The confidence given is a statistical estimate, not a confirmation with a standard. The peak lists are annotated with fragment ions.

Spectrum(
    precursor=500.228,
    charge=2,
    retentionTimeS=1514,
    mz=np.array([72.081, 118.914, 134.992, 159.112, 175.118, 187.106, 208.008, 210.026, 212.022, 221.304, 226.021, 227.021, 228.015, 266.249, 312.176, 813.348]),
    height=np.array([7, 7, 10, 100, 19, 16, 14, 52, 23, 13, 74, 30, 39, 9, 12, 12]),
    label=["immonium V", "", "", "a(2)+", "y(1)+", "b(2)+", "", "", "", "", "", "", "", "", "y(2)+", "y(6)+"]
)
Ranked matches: {"SVEDQEHR": "90%"}
Explained intensity: 38% | Bond coverage: 3 of 7 | Protein's organism: Streptococcus pneumoniae

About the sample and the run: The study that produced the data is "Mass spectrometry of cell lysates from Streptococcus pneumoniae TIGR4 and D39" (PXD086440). Organisms in this study: Streptococcus pneumoniae TIGR4 and Streptococcus pneumoniae D39. Digested with trypsin. The instrument in this experiment was Q Exactive HF.